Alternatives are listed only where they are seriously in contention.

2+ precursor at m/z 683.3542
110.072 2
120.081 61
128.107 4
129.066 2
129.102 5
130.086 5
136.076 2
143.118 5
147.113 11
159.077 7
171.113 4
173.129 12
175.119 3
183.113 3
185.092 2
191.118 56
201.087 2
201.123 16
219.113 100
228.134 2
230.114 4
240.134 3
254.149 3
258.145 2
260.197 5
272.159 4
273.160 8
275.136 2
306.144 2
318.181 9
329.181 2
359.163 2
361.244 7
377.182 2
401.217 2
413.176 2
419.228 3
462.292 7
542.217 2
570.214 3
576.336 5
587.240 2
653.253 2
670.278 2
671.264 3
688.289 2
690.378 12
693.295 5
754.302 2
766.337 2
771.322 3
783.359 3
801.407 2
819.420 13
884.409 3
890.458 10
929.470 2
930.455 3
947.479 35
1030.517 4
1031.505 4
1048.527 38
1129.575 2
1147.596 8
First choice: FAVTGAENNTTIK - 0.99
Modifications: none; Precursor mass error: +0.2 ppm; Cleavages seen: 11 of 12; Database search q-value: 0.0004; Stretches of unproven order: F1-A2
Assignments:
| m/z | ion |
|---|---|
| 120.081 | imm(F) |
| 129.066 | internal GA |
| 129.102 | y1-H2O+ |
| 130.086 | y1-NH3+ |
| 143.118 | internal AV-CO |
| 147.113 | y1+ |
| 159.077 | internal TG |
| 171.113 | internal AV |
| 173.129 | internal VT-CO |
| 183.113 | internal VT-H2O |
| 191.118 | a2+ |
| 201.087 | internal AE |
| 201.123 | internal VT |
| 219.113 | b2+ |
| 230.114 | internal TGA |
| 240.134 | internal VTG-H2O |
| 254.149 | internal AVT-H2O |
| 258.145 | internal VTG |
| 260.197 | y2+ |
| 272.159 | internal AVT |
| 318.181 | b3+ |
| 329.181 | internal AVTG |
| 361.244 | y3+ |
| 401.217 | b4-H2O+ |
| 419.228 | b4+ |
| 462.292 | y4+ |
| 576.336 | y5+ |
| 690.378 | y6+ |
| 801.407 | y7-H2O+ |
| 819.420 | y7+ |
| 890.458 | y8+ |
| 929.470 | y9-H2O+ |
| 930.455 | y9-NH3+ |
| 947.479 | y9+ |
| 1030.517 | y10-H2O+ |
| 1031.505 | y10-NH3+ |
| 1048.527 | y10+ |
| 1129.575 | y11-H2O+ |
| 1147.596 | y11+ |

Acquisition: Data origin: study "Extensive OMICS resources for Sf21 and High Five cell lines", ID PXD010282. The study's record names Spodoptera frugiperda and Trichoplusia ni. Digestion protease: trypsin. Note that fragments of known charge are reported as if singly charged.